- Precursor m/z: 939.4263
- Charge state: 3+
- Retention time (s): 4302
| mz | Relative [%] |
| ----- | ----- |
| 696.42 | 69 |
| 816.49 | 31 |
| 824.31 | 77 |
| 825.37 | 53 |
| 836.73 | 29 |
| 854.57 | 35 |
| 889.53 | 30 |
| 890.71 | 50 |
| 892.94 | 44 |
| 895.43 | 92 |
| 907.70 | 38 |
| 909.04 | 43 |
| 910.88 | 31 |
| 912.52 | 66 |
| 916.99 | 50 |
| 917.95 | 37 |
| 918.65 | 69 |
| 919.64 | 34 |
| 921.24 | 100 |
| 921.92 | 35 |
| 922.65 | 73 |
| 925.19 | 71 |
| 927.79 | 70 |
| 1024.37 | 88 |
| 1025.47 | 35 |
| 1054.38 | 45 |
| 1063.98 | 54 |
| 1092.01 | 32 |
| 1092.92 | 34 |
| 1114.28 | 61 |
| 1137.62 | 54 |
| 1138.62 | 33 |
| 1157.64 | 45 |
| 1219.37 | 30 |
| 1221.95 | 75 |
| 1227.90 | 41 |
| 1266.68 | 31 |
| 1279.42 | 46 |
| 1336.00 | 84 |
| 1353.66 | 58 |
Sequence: KM(+15.99)NVSDDVDFVELAEM(+15.99)ADNASGADIK (0.90)
Mods: oxidation on M2 and oxidation on M16
Chemical formula: C116H186N30O47S2
Monoisotopic mass: 2815.2528 Da
Error: +1.5 ppm
Explained intensity: 15%
Backbone bonds with an ion: 6 of 25
Measured neutral mass: 2815.257 Da
Residues the ladder does not order: K1-D6, D7-V11, E12-A20, G22-A23, I25-K26
Matched peaks:
1221.95  b23++
1114.28  b20++
1063.98  y20++
1279.42  b24++
1157.64  b21++
1266.68  b11

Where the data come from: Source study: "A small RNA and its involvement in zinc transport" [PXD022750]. Source organism: Haloferax volcanii. The sample: strain: H66; genotype: wild type; material: cells; extract: cytosolic fraction; medium: Hv-Ca medium with uracil; time: exponential phase (OD650 0.6-0.74). Enzyme used for proteolysis: trypsin. The fragmentation method was CID, and the measurements were made on LTQ Orbitrap Velos. Fragments were measured at unit resolution, so match them within 0.5 m/z.